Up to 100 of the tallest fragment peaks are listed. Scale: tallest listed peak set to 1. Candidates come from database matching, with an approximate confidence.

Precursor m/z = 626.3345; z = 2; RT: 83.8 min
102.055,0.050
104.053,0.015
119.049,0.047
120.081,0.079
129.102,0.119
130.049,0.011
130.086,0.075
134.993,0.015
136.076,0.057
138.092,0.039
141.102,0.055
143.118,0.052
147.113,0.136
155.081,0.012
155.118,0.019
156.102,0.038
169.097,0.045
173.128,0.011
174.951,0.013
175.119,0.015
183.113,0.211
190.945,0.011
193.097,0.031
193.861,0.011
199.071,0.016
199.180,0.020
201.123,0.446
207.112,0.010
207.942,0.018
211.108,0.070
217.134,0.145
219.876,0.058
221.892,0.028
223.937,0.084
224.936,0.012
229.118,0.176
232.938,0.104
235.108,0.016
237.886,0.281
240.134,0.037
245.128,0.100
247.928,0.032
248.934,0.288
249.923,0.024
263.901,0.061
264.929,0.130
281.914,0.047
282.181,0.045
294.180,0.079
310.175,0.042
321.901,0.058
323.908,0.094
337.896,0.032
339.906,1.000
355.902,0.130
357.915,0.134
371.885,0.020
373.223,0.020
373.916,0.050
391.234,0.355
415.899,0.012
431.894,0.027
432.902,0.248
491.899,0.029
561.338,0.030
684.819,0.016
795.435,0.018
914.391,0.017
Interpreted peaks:
102.055  a1
120.081  imm F
129.102  y1-H2O
130.086  y1-NH3
147.113  y1
201.123  a2
211.108  b2-H2O
229.118  b2
294.180  y2
310.175  b3-H2O
373.223  y3-H2O
391.234  y3
561.338  y5
795.435  y7
Possible sequences:
  EVVESFGIPFK (99%)
Molecular formula: C60H90N12O17
Matched intensity: 29%
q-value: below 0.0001
Species: Priestia megaterium
Neutral mass: 1250.654 Da
Order not shown by the fragments: E1-V2, V3-E4, S5-F6, G7-I8

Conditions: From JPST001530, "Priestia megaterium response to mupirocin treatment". Sample: Priestia megaterium NBRC 15308 = ATCC 14581. Experimental condition: strain: NBRC 15308 (ATCC 14581). The peptides result from digestion with trypsin. Acquired on Q Exactive.